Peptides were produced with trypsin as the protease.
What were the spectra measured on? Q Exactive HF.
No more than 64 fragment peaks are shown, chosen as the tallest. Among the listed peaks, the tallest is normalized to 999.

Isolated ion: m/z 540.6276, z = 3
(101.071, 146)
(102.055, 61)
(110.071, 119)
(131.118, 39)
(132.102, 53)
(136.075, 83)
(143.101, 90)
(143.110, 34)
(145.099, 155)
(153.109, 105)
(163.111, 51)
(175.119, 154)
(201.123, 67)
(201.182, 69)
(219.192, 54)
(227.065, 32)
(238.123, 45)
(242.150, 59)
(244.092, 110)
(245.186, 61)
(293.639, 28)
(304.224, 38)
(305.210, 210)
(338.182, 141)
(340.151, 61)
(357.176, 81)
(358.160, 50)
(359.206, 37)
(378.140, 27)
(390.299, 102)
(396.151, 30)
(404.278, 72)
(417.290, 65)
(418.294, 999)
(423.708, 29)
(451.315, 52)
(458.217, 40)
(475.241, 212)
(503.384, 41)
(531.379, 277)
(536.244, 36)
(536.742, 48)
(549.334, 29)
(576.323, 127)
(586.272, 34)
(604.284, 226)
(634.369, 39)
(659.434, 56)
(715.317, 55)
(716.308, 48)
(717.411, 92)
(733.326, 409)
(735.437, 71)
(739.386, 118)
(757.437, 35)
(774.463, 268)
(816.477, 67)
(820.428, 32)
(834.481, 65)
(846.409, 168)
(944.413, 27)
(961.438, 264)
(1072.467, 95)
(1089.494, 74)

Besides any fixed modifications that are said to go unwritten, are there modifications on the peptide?
Yes, it carries an iTRAQ 8-plex tag on the N-terminus.

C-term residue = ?
Arginine, R.

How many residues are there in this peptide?
Peptide length = 10 residues.

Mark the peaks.
175.119: y1 +R
338.182: y2 +Y
475.241: y3 +H
238.123: y3^2+
604.284: y4 +E
733.326: y5 +E
846.409: y6 +I
423.708: y6^2+
961.438: y7 +D
1089.494: y8 +Q
418.294: b1 +[iTRAQ8plex]-I
531.379: b2 +L
659.434: b3 +Q
774.463: b4 +D
458.217: y3-NH3
586.272: y4-H2O
293.639: y4-H2O^2+
715.317: y5-H2O
358.160: y5-H2O^2+
944.413: y7-NH3
1072.467: y8-NH3
536.244: y8-H2O^2+
536.742: y8-NH3^2+
757.437: b4-NH3
390.299: a1
503.384: a2
242.150: int(LQ)
244.092: int(QD)
357.176: int(LQD)
378.140: int(EEH-H2O)
396.151: int(EEH)
101.071: imm(Q)
102.055: imm(E)
110.071: imm(H)
136.075: imm(Y)
305.210: whole tag

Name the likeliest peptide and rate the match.
[iTRAQ8plex]-ILQDIEEHYR (99%)

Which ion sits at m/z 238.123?
m/z 238.123 is due to y3^2+, that is, the last 3 residues (HYR), charge 2+.

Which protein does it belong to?
Eukaryotic initiation factor 4A (U5YDS9), residues 405 to 414 (shared; other genes: 2).

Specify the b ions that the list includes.
b1, b2, b3 and b4.